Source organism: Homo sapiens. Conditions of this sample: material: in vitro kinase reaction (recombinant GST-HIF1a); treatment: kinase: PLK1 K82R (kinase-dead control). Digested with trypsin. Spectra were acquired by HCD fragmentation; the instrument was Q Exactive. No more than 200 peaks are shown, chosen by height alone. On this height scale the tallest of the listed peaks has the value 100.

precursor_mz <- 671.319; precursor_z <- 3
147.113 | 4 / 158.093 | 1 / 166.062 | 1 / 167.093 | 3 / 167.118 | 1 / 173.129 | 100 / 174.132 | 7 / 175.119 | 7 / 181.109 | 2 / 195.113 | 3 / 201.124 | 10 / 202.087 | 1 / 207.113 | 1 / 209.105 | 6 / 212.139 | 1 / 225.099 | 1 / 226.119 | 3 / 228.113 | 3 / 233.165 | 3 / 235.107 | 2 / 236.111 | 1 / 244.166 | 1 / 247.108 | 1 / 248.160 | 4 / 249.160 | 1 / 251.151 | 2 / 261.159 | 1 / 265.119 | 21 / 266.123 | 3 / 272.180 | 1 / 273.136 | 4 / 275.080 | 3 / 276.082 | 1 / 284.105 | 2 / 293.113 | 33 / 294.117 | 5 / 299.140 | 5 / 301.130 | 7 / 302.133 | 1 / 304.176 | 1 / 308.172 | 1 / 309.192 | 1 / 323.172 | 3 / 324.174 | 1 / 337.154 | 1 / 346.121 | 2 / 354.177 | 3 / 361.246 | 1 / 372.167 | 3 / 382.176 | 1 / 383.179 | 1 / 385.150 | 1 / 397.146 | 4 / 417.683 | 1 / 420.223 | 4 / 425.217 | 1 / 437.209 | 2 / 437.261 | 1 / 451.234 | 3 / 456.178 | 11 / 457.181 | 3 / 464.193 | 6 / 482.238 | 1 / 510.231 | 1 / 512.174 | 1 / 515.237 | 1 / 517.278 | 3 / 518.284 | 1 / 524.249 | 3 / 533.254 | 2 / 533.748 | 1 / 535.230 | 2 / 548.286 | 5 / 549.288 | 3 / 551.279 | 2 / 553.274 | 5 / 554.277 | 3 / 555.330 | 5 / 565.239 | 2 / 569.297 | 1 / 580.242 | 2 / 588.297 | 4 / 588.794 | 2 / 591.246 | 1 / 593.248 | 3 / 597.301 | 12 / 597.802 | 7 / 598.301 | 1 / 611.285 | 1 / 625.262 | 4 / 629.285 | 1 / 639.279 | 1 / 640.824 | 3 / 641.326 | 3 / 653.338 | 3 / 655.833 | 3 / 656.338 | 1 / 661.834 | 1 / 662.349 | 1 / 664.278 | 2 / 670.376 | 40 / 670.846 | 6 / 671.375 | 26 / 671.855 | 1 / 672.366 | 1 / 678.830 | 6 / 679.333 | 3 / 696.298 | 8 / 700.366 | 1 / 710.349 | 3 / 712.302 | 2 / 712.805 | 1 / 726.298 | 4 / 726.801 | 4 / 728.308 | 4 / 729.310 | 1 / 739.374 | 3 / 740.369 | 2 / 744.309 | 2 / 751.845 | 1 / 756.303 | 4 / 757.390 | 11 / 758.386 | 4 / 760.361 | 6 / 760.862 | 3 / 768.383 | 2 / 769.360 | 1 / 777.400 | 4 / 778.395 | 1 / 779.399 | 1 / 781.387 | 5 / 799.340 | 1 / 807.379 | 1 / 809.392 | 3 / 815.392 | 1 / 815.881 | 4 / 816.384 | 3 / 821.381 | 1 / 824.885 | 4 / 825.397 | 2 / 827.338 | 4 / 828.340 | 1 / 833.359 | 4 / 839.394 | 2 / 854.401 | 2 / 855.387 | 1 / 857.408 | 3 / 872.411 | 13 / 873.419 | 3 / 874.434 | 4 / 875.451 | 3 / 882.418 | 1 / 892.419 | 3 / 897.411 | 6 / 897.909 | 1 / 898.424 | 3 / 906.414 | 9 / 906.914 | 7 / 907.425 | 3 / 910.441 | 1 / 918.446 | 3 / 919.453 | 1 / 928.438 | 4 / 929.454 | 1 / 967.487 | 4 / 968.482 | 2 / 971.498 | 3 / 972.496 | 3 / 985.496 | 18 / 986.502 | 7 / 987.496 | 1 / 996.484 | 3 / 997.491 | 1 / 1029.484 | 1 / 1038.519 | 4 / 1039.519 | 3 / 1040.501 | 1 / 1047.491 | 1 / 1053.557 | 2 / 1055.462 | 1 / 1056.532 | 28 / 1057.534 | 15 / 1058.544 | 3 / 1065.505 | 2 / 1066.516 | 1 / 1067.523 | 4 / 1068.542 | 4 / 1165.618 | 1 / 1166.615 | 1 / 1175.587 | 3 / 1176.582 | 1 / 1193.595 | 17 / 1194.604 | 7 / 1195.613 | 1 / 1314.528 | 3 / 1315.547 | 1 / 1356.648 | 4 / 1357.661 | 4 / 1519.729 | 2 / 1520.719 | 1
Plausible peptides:
* SIYEYYHALDSDH[Carbamidomethyl]LTK [0.70]
Neutral mass: 2010.935 Da
Ion assignments: 147.113 is y1, 248.160 is y2, 361.246 is y3, 555.330 is y4, 757.390 is y6, 872.411 is y7, 985.496 is y8, 1056.532 is y9, 1193.595 is y10, 597.301 is y10²⁺, 1356.648 is y11, 678.830 is y11²⁺, 1519.729 is y12, 760.361 is y12²⁺, 824.885 is y13²⁺, 906.414 is y14²⁺, 201.124 is b2, 739.374 is y6-H2O, 854.401 is y7-H2O, 855.387 is y7-NH3, 967.487 is y8-H2O, 1038.519 is y9-H2O, 1175.587 is y10-H2O, 588.297 is y10-H2O²⁺, 751.845 is y12-NH3²⁺, 815.881 is y13-H2O²⁺, 897.411 is y14-H2O²⁺, 173.129 is a2, 181.109 is int HA-CO, 209.105 is int HA, 265.119 is int YE-CO, 273.136 is int YH-CO, 293.113 is int YE, 301.130 is int YH, 308.172 is int H[Carbamidomethyl]L, 372.167 is int YHA, 397.146 is int SDH[Carbamidomethyl], 456.178 is int YEY, 464.193 is int YYH, 510.231 is int SDH[Carbamidomethyl]L, 512.174 is int DSDH[Carbamidomethyl], 524.249 is int DH[Carbamidomethyl]LT, 535.230 is int YYHA, 174.132 is a2 13C, 266.123 is int YE-CO 13C, 294.117 is int YE 13C, 302.133 is int YH 13C, 457.181 is int YEY 13C, 588.794 is y10-H2O²⁺ 13C, 597.802 is y10²⁺ 13C, 598.301 is y10²⁺ 13C2, 679.333 is y11²⁺ 13C, 758.386 is y6 13C, 760.862 is y12²⁺ 13C, 816.384 is y13-H2O²⁺ 13C, 873.419 is y7 13C, 897.909 is y14-H2O²⁺ 13C, 906.914 is y14²⁺ 13C, 968.482 is y8-H2O 13C, 986.502 is y8 13C, 1039.519 is y9-H2O 13C, 1057.534 is y9 13C, 1058.544 is y9 13C2, 1176.582 is y10-H2O 13C, 1194.604 is y10 13C, 1195.613 is y10 13C2, 1357.661 is y11 13C, 1520.719 is y12 13C